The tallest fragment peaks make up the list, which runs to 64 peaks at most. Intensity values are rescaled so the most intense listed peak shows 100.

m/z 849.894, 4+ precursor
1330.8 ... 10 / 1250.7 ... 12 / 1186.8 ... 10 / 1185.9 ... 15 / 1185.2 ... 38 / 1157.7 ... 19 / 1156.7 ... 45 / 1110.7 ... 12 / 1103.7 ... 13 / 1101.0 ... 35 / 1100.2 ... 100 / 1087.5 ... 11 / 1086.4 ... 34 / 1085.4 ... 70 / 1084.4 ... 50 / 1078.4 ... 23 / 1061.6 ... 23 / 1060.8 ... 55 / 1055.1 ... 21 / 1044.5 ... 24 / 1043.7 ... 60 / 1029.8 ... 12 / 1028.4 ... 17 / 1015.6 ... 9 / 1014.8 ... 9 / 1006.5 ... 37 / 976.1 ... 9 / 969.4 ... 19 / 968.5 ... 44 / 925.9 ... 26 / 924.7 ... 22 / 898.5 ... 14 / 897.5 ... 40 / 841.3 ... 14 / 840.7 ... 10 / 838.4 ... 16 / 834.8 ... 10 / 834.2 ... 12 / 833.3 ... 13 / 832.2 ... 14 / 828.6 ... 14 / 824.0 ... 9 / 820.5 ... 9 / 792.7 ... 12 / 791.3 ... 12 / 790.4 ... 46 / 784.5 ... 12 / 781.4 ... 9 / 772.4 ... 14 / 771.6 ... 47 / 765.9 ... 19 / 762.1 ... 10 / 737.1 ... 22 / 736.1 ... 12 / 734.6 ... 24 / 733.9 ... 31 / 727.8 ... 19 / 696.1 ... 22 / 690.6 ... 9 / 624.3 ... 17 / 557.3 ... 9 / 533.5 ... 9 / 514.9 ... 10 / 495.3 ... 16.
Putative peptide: TQEDKIKENPDESSYTYGLLGMC(cam)LENYAK, probability 99%
Modifications: carbamidomethylation on C23
Chemical formula: C146H226N36O53S2
Cleavages seen: 11 of 28
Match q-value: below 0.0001
Peak labels:
1330.8 ... 10 b23^2 / 1250.7 ... 12 b22^2 / 1186.8 ... 10 ? / 1185.9 ... 15 ? / 1185.2 ... 38 b21^2 / 1157.7 ... 19 ? / 1156.7 ... 45 b20^2 / 1110.7 ... 12 ? / 1103.7 ... 13 ? / 1101.0 ... 35 ? / 1100.2 ... 100 b19^2 / 1087.5 ... 11 ? / 1086.4 ... 34 ? / 1085.4 ... 70 y9 / 1084.4 ... 50 b28^3 / 1078.4 ... 23 ? / 1061.6 ... 23 ? / 1060.8 ... 55 b27^3 / 1055.1 ... 21 ? / 1044.5 ... 24 ? / 1043.7 ... 60 b18^2 / 1029.8 ... 12 ? / 1028.4 ... 17 y8 / 1015.6 ... 9 ? / 1014.8 ... 9 b17^2 / 1006.5 ... 37 ? / 976.1 ... 9 ? / 969.4 ... 19 ? / 968.5 ... 44 b25^3 / 925.9 ... 26 ? / 924.7 ... 22 ? / 898.5 ... 14 ? / 897.5 ... 40 y7 / 841.3 ... 14 ? / 840.7 ... 10 ? / 838.4 ... 16 ? / 834.8 ... 10 ? / 834.2 ... 12 ? / 833.3 ... 13 ? / 832.2 ... 14 ? / 828.6 ... 14 ? / 824.0 ... 9 ? / 820.5 ... 9 ? / 792.7 ... 12 ? / 791.3 ... 12 ? / 790.4 ... 46 b21^3 / 784.5 ... 12 ? / 781.4 ... 9 ? / 772.4 ... 14 ? / 771.6 ... 47 b20^3 / 765.9 ... 19 ? / 762.1 ... 10 ? / 737.1 ... 22 y6 / 736.1 ... 12 ? / 734.6 ... 24 ? / 733.9 ... 31 b19^3 / 727.8 ... 19 ? / 696.1 ... 22 ? / 690.6 ... 9 ? / 624.3 ... 17 y5 / 557.3 ... 9 ? / 533.5 ... 9 ? / 514.9 ... 10 y8^2 / 495.3 ... 16 y4.

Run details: The biological source of the sample is Magallana gigas. Experimental condition: material: gill mitochondria; extract: phosphoprotein-enriched mitochondrial proteins. The proteins were cleaved with trypsin. Fragment masses are of low resolution, good to about 0.5 m/z.